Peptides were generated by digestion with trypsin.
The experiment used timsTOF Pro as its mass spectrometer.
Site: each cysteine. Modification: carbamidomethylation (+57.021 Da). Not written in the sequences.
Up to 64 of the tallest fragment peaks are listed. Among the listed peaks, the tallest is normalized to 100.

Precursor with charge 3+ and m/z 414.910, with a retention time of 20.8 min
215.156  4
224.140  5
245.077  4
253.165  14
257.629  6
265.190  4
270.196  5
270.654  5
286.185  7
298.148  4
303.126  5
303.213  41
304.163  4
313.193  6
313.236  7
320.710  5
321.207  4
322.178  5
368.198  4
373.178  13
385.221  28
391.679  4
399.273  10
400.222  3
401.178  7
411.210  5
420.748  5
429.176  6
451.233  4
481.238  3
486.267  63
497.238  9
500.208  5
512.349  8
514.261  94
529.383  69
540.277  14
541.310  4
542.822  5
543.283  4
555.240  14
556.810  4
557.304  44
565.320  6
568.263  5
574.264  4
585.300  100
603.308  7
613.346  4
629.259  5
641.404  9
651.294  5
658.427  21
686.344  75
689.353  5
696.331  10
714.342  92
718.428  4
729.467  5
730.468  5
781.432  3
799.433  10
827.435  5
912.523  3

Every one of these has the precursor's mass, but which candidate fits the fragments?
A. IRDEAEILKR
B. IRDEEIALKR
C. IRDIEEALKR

The answer is A, IRDEAEILKR.

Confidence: 0.99
Interpreted peaks: 303.213 y2, 529.383 y4, 265.190 y4 2+, 658.427 y5, 729.467 y6, 565.320 y9 2+, 270.196 b2, 385.221 b3, 514.261 b4, 585.300 b5, 714.342 b6, 827.435 b7, 286.185 y2-NH3, 399.273 y3-NH3, 512.349 y4-NH3, 641.404 y5-NH3, 320.710 y5-H2O 2+, 321.207 y5-NH3 2+, 420.748 y7-H2O 2+, 556.810 y9-NH3 2+, 253.165 b2-NH3, 368.198 b3-NH3, 497.238 b4-NH3, 568.263 b5-NH3, 696.331 b6-H2O, 486.267 a4, 557.304 a5, 686.344 a6, 799.433 a7, 245.077 internal DE, 401.178 internal RDE